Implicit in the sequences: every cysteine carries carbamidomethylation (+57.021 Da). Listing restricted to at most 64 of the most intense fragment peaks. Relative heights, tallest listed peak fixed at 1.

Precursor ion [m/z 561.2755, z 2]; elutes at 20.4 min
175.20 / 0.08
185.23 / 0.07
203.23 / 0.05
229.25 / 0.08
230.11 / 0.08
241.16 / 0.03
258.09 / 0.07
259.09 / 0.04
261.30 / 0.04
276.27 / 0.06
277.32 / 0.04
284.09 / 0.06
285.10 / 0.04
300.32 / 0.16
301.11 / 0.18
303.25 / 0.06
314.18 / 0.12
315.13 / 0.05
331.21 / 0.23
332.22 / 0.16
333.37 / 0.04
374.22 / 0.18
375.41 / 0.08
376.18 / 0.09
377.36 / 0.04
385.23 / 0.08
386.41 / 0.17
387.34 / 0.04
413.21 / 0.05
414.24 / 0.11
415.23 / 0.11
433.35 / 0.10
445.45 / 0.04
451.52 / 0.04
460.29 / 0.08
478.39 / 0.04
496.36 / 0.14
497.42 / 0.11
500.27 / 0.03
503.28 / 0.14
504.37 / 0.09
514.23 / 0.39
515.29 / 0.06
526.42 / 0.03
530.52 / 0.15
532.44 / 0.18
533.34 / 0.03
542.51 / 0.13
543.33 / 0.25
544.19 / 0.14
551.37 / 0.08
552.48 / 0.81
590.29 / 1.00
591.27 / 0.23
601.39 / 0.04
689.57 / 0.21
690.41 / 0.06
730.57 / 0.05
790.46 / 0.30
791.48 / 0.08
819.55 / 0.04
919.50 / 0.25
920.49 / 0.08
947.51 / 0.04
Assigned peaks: y2 at 303.25; y3 at 374.22; y4 at 503.28; y5 at 590.29; y7 at 790.46; y8 at 919.50; y8++ at 460.29; b2 at 203.23; b3 at 332.22; b4 at 433.35; b5 at 532.44; b8 at 819.55; b9 at 947.51; b2-H2O at 185.23; b3-H2O at 314.18; b5-H2O at 514.23; b6-H2O at 601.39; y1 or a2 at 175.20; parent-H2O++ at 552.48; b5-H2O M+1 at 515.29; b5 M+1 at 533.34; y5 M+1 at 591.27; y8 M+1 at 920.49
Top hit: TTETVSEAQR, 99%
Precursor error: +0.4 ppm

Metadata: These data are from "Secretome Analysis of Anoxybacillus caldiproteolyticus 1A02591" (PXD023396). The origin of the sample is Thermaerobacillus caldiproteolyticus. Recorded for this sample: strain: 1A02591; material: culture supernatant (secretome); medium: casein medium (0.3% casein, 0.2% yeast extract, artificial seawater, pH 7.5); time: 12 h growth at 55°C; extract: TCA/acetone precipitated proteins, trypsin digest; genome: JAEILW000000000. The proteins underwent trypsin digestion. Fragment spectra were generated by CID and measured on LTQ Orbitrap Elite. MS2 resolution: low (0.5 m/z tolerance).